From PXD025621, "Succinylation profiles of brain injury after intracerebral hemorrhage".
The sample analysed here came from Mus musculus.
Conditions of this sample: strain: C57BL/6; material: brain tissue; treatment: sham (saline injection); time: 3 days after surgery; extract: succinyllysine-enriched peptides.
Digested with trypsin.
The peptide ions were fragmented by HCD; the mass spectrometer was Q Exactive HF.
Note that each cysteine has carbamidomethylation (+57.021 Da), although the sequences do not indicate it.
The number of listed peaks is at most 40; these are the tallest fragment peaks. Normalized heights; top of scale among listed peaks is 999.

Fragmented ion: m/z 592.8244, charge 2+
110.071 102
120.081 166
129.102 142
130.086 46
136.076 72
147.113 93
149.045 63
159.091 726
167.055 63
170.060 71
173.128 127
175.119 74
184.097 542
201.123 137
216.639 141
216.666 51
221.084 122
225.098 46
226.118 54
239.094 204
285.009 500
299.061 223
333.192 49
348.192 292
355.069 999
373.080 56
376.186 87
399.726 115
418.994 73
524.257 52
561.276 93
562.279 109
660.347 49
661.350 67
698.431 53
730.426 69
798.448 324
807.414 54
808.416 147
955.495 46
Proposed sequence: SLWPQIK[+100.0160]GR (90%)
PTMs: succinylation on K7; Elemental formula: C54H85N15O15; Explained intensity: 23%; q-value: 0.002; Source protein: Delta-1-pyrroline-5-carboxylate dehydrogenase, mitochondrial (Aldh4a1, Q8CHT0); Measured neutral mass: 1183.634 Da
Fragment annotation: Imm-W = 159.091, y6 = 798.448, b2 = 201.123, a2 = 173.128, y6 2+ = 399.726, y1 = 175.119